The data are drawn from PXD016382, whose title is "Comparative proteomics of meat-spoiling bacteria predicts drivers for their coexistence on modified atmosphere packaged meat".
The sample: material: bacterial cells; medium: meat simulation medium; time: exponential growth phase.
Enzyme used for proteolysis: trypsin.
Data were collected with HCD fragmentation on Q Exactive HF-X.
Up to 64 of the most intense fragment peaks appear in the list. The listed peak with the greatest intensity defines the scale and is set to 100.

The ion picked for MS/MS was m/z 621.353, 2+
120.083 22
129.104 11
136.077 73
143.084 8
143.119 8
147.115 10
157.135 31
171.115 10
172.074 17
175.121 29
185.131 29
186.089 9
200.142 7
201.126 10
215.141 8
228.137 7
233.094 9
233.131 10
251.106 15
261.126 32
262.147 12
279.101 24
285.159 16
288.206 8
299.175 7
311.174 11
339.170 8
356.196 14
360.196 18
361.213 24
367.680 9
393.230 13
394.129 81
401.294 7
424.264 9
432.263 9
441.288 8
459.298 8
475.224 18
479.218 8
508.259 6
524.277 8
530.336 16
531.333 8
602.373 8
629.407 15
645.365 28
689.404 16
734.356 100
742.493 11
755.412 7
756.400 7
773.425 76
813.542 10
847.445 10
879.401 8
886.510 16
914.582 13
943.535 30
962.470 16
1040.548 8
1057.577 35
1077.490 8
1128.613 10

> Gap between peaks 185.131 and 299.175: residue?
The distance between the peaks is 114.044, which fits the residue mass of asparagine (N), 114.043.

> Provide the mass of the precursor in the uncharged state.
1240.691 Da [(m/z − 1.00728) × 2].

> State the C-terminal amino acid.
Residue: arginine (R).

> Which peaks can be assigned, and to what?
ion	m/z
y1 +R	175.121
y2 +I	288.206
y3 +L	401.294
y4 +E	530.336
y5 +D	645.365
y6 +Q	773.425
y7 +I	886.510
y8 +G	943.535
y9 +N	1057.577
y10 +A	1128.613
b2 +LA	185.131
b3 +N	299.175
b4 +G	356.196
y6-H2O	755.412
y6-NH3	756.400
y9-NH3	1040.548
b4-NH3	339.170
a2	157.135
NGI internal	285.159

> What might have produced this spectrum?
#1 LANGIQDELIR: secure, 99%
Probably co-isolated: YDDLPEDAFR, charge 2, m/z 620.79; its peaks: b2 279.101, y3 393.230, b3 394.129, y4 508.259, y6 734.356, y7 847.445, y8 962.470